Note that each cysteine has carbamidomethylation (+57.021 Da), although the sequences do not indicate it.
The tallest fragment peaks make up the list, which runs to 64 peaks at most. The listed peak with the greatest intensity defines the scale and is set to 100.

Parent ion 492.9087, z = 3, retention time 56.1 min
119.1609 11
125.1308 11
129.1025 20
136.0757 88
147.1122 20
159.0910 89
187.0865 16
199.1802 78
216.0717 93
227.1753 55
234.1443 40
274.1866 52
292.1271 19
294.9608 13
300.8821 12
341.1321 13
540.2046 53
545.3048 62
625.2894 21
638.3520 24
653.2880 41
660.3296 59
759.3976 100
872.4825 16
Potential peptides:
1. GTEHDIWYQLSK [highly likely]
Elemental formula: C67H97N17O21
Calculated mass: 1475.7045 Da
Error: -0.2 ppm
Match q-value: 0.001
Source protein: Citrate synthase (citZ, Q59939)
Neutral mass: 1475.704 Da
Order not fixed by the main ion series: G1-D5, Y8-L10
Explained peaks: 129.1025 = y1-H2O, 136.0757 = imm Y, 147.1122 = y1, 159.0910 = imm W, 234.1443 = y2, 540.2046 = b5, 625.2894 = a6, 638.3520 = y5, 653.2880 = b6
Another precursor seems to contribute: ILVDGVDVR [z=2] - 227.1753 = b2, 274.1866 = y2, 545.3048 = y5, 660.3296 = y6, 759.3976 = y7, 872.4825 = y8

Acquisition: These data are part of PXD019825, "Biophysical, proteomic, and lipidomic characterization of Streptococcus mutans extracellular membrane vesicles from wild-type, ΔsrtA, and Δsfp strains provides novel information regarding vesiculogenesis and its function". Taxon: Streptococcus mutans serotype C. Sample conditions: material: cytoplasmic membrane; medium: Terleckyj defined medium; genotype: sfp deletion. Proteolysis was carried out with trypsin. The instrument used was Q Exactive HF.